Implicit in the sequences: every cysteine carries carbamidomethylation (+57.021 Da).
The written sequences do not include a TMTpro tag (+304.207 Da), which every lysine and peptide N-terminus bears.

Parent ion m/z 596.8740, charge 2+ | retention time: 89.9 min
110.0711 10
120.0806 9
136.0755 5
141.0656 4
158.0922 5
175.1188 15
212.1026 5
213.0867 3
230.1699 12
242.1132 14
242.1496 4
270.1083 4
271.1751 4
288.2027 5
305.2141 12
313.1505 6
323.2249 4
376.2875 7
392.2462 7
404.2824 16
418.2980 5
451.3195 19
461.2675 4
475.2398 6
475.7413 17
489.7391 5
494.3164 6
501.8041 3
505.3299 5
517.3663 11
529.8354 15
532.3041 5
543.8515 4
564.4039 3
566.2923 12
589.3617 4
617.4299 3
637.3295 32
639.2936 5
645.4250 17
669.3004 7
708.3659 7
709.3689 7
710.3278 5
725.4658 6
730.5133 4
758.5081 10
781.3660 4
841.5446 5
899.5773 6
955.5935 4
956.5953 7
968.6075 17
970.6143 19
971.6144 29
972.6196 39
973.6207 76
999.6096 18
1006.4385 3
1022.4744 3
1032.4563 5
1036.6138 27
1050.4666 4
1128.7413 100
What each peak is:
158.09  y_1-NH3
175.12  y_1
271.18  y_2-NH3
288.20  y_2
305.21  intact tag
376.29  a_1
404.28  b_1
517.37  b_2
617.43  a_3
645.43  b_3
725.47  y_6-CH4SO
730.51  a_4
758.51  b_4
841.54  b_5-CH4SO
ID: VLQLM[Oxidation]LR
Confidence: 90%
Other candidates: nothing close
Modifications: oxidation on M5; Formula: C47[13C]7H98N12[15N]2O13S; Bonds covered: 6 of 6; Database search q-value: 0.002; Protein match: DNA replication licensing factor MCM5 (Mcm5, P49718); Position in protein: 711-717; Measured neutral mass: 1191.733 Da; Residues the ladder does not order: none

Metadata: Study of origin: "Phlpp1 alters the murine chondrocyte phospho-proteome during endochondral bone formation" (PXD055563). This one is from Mus musculus. Conditions of this sample: material: chondrocytes; extract: total protein (unenriched); fraction: 06. The proteins were cleaved with trypsin. Source instrument: Orbitrap Fusion Lumos.